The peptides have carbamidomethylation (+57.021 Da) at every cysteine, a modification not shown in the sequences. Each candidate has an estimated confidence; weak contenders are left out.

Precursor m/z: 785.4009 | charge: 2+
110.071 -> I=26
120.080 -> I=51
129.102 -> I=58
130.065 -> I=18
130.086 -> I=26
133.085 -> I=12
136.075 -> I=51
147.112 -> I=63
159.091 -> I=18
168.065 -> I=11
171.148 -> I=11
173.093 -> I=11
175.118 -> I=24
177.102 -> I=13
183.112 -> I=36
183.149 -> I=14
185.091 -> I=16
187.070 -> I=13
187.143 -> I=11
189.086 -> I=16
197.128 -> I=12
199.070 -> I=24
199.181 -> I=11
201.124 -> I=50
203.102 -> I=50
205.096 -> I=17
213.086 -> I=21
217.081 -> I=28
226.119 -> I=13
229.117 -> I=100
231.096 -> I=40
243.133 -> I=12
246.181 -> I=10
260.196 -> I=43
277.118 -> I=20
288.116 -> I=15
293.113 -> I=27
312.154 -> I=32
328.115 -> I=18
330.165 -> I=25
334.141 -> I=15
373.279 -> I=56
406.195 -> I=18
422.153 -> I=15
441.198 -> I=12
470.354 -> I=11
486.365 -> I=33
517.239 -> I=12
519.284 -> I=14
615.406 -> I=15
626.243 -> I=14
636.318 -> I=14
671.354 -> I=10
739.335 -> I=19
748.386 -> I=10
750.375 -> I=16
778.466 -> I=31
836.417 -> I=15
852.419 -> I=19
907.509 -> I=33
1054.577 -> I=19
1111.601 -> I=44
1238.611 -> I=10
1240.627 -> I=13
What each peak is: 147.11 [y1+], 260.20 [y2+], 373.28 [y3+], 486.37 [y4+], 615.41 [y5+], 778.47 [y6+], 907.51 [y7+], 1054.58 [y8+], 1111.60 [y9+], 671.35 [y11++], 229.12 [b2+], 330.17 [b3+], 129.10 [y1-H2O+], 130.09 [y1-NH3+], 519.28 [y8-NH3++], 312.15 [b3-H2O+], 441.20 [b4-H2O+], 201.12 [a2+], 177.10 [internal GF-CO], 187.07 [internal EG], 189.09 [internal DT-CO], 199.07 [internal DT-H2O], 203.10 [internal TE-CO], 205.10 [internal GF], 213.09 [internal TE-H2O], 217.08 [internal DT], 231.10 [internal TE], 243.13 [internal EI], 277.12 [internal FE], 288.12 [internal TEG], 293.11 [internal EY], 334.14 [internal EGF], 406.20 [internal YEI], 422.15 [internal EYE], 120.08 [Imm-F], 136.08 [Imm-Y]
Top candidate: LDTEGFEYEILLK
Conf.: 99%
Modified residues: none; Chemical formula: C73H112N14O24; Theoretical neutral mass: 1568.7974 Da; Precursor error: -6.5 ppm; Intensity explained: 72%; Cleavages seen: 11 of 12; Source protein: Putative SAM-dependent methyltransferase (NITMOv2_3497, A0A0K2GGA7); Species: Nitrospira moscoviensis; Measured neutral mass: 1568.787 Da; Order taken from the database: L1-D2

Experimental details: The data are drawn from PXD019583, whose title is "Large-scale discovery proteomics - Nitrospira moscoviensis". The sample was taken from Nitrospira moscoviensis. Sample details: run type: fraction series; strain: M-1; genome: NZ_CP011801.1; material: cells; medium: NOB mineral salts medium with nitrite; setting: membrane bioreactor, steady state; extract: soluble protein fraction, high pH reversed-phase fractionated; fraction: high pH fraction 8. Digestion of the proteins employed trypsin. Instrument used: Q Exactive.